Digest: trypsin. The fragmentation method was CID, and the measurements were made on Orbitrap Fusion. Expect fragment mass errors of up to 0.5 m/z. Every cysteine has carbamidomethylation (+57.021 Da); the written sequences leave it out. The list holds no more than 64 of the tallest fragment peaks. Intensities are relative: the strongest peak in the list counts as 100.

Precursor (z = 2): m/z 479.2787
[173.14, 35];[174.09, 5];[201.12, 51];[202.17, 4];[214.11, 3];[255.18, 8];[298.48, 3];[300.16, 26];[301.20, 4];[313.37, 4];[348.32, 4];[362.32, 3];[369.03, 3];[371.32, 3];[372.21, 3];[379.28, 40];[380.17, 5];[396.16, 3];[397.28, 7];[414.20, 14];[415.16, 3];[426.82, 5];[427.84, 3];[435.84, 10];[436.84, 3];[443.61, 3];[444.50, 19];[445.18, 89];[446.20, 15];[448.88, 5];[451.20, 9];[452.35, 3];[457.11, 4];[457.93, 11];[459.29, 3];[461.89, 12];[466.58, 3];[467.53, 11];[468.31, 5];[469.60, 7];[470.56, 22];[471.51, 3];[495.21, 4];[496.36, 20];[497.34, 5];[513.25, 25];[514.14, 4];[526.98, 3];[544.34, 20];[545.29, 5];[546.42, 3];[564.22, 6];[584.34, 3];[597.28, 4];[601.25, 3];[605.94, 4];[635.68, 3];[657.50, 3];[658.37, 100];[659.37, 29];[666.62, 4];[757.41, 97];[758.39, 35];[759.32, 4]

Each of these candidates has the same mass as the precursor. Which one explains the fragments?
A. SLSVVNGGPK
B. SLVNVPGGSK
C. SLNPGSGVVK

B
Matches among the b and y ions: 6 for A, 11 for B and 6 for C.

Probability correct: 0.99
Interpreted peaks: y7 at 658.37, y8 at 757.41, y5 at 445.18, b2 at 201.12, y8(2+) at 379.28, y8 13C at 758.39, a2 at 173.14, y7 13C at 659.37, b3 at 300.16, b5 at 513.25, p-H2O(2+) at 470.56, y6 at 544.34, b5-NH3 at 496.36, y5 13C at 446.20, b4 at 414.20, y9(2+) at 435.84, b4-NH3 at 397.28, y6 13C at 545.29, b5-NH3 13C at 497.34, b5-H2O at 495.21, b5 13C at 514.14, b4-H2O at 396.16, b4 13C at 415.16